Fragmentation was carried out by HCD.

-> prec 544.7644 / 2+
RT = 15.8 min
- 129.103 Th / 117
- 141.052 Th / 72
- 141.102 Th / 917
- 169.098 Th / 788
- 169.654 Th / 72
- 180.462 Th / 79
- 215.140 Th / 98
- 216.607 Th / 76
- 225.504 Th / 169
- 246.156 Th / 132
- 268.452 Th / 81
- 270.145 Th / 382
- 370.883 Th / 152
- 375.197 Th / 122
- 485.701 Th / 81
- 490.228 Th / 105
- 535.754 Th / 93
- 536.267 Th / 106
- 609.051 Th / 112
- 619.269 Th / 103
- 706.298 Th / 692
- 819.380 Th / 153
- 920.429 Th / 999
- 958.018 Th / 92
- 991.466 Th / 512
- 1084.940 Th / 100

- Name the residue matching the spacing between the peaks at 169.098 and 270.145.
  The peaks are 101.047 apart, matching threonine (T) with residue mass 101.048.

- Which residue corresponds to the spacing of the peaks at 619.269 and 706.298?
  The distance between the peaks is 87.029, which fits the residue mass of serine (S), 87.032.

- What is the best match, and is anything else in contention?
  PATLSEDEAR - near certain, 99%

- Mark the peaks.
  920.429 = y8; 141.102 = a2; 169.098 = b2; 706.298 = y6; 991.466 = y9; 270.145 = b3; 819.380 = y7; 246.156 = y2; 375.197 = y3; 490.228 = y4; 619.269 = y5; 215.140 = TL internal; 535.754 = parent-H2O^2